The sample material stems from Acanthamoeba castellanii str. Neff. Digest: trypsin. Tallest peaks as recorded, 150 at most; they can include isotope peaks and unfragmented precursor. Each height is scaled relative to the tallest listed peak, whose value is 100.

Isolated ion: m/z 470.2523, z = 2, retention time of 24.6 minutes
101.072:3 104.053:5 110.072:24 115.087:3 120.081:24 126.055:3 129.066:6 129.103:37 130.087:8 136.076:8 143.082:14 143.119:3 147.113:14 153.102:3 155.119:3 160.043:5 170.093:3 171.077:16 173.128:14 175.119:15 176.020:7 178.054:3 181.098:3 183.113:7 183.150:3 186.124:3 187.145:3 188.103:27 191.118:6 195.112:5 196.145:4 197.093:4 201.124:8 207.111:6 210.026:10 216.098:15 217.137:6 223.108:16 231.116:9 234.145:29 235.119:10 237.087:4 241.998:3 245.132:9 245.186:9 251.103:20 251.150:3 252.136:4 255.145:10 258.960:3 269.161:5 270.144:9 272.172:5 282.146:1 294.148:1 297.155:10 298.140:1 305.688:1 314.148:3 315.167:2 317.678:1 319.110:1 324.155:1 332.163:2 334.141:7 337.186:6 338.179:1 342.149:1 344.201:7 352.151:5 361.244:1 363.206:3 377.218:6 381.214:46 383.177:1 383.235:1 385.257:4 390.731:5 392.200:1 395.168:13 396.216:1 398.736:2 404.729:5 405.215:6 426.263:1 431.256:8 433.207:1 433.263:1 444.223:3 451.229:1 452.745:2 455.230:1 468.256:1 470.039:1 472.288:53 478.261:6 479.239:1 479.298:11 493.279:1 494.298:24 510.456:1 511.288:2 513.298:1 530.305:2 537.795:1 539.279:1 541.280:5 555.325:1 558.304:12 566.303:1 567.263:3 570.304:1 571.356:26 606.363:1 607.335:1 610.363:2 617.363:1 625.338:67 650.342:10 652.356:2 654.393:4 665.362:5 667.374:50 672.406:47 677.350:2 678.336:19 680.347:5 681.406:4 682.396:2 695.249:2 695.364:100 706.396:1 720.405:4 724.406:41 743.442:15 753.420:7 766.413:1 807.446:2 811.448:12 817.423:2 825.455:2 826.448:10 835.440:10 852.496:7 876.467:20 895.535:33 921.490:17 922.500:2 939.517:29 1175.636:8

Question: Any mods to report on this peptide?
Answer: No modification to report.

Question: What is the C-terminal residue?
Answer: Lysine [K].

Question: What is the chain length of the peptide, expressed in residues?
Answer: 8 residues in total.

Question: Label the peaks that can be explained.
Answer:
147.113: y1
234.145: y2
381.214: y3
494.298: y4
625.338: y5
724.406: y6
825.455: y7
216.098: b2
315.167: b3
129.103: y1-H2O
130.087: y1-NH3
363.206: y3-H2O
706.396: y6-H2O
807.446: y7-H2O
297.155: b3-H2O
298.140: b3-NH3
541.280: b5-H2O
188.103: a2
332.163: TVM internal
344.201: VMI internal
392.200: MIF internal
104.053: Imm-M
120.081: Imm-F

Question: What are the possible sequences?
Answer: NTVMIFSK (99%)